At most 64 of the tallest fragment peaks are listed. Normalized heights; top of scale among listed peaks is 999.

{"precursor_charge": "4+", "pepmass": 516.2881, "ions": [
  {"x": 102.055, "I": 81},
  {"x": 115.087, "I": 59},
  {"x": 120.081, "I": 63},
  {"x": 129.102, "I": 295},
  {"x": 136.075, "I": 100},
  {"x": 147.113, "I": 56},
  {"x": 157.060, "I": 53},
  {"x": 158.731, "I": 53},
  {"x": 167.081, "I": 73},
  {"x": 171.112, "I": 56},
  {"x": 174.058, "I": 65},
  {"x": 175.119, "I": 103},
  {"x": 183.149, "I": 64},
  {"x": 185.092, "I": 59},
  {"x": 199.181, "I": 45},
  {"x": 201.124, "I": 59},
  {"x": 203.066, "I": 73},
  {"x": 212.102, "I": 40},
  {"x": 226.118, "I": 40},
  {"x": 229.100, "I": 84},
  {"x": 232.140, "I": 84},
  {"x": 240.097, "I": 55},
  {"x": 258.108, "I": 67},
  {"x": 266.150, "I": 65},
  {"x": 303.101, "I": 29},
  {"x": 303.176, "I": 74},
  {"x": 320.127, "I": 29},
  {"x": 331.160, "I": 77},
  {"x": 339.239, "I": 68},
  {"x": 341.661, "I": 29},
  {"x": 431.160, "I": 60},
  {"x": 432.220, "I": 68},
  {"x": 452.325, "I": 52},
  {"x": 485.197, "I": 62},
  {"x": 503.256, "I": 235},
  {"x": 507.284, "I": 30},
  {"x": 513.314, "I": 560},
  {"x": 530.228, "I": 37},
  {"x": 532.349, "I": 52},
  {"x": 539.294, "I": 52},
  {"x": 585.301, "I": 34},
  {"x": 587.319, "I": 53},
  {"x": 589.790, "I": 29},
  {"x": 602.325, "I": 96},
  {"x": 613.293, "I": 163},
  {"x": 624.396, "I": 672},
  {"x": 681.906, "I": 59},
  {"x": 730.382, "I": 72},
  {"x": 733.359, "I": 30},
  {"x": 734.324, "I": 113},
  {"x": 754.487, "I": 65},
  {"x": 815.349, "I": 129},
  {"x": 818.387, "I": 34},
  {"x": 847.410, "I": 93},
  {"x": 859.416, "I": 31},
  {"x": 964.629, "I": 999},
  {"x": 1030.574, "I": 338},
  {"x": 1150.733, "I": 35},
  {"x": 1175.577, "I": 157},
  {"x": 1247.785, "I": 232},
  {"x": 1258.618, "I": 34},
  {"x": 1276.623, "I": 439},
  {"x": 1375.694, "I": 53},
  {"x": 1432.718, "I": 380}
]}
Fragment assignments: 167.081 is internal PS-H2O; 175.119 is y1; 185.092 is internal PS; 203.066 is b2; 212.102 is internal PN; 303.176 is y2; 331.160 is b3; 339.239 is internal PLK; 341.661 is b7-H2O^2; 452.325 is internal PLKI; 485.197 is internal PNASD; 513.314 is y4; 532.349 is y9^2; 585.301 is a6; 587.319 is b17^3; 613.293 is b6; 624.396 is y11^2; 681.906 is y12^2; 754.487 is y6; 815.349 is b8; 964.629 is y8; 1150.733 is y10; 1247.785 is y11
First choice: SDKPNASDPSVPLKIPLQR
Probability: 0.99
Elemental formula: C90H152N26O29
Calculated monoisotopic mass: 2061.1219 Da
Mass error: +0.7 ppm
Organism: Homo sapiens
Measured neutral mass: 2061.123 Da
Residues the ladder does not order: S1-D2, P4-A6, P12-L13, K14-I15, P16-L17

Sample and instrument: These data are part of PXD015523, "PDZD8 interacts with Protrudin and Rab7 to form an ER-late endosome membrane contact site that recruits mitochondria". The sample under study is from Homo sapiens. Sample conditions: strain: HCT116; material: cells; treatment: DSP crosslinking; extract: immunoprecipitation, on-bead tryptic digest. The digestion used trypsin. The spectra were recorded on Q Exactive Plus. These are deconvoluted peaks, so an ion of higher charge, the precursor included, can appear at its 1+ m/z.